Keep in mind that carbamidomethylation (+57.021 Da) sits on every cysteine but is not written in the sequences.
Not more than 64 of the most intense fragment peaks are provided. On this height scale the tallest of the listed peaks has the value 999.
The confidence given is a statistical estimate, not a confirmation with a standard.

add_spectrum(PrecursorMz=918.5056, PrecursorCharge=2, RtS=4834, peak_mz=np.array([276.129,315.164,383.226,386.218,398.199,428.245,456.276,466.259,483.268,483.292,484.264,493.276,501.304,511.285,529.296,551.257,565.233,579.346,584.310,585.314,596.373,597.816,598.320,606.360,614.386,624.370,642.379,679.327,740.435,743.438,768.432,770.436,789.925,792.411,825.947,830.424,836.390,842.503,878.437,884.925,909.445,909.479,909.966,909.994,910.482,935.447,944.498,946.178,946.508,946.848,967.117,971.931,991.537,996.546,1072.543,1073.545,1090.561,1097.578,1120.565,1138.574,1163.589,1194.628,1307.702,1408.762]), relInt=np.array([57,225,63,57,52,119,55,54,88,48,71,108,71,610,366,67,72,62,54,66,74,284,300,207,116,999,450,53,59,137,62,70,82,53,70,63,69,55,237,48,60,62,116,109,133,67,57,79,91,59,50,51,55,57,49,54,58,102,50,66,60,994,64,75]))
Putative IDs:
* SVQLTLPPGLEMALGPGR: 90%
PTMs: none | Molecular formula: C81H138N22O24S | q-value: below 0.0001 | Protein match: Carbonic anhydrase 9 (CA9, Q16790) | Protein positions: 201-218 | Taxon: Homo sapiens | Order not shown by the fragments: S1-Q3, P8-L10, E11-L14, G15-R18
Identified fragments: y4 (386.218) | y8 (830.424) | y11 (1097.578) | y12 (1194.628) | y12^2+ (597.816) | y13 (1307.702) | y14 (1408.762) | b3 (315.164) | b4 (428.245) | b5 (529.296) | b6 (642.379) | b5-H2O (511.285) | b6-H2O (624.370) | a5 (501.304) | a6 (614.386) | precursor-NH3^2+ (909.994) | y12^2+ isotope (598.320)

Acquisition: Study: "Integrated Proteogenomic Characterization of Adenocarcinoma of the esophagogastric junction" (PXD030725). Taxonomy: Homo sapiens. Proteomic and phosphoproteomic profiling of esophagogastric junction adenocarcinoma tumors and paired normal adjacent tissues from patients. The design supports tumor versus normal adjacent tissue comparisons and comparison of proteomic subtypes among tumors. The sample: material: esophagogastric junction tissue. Enzyme used for proteolysis: trypsin. Measured on autoflex.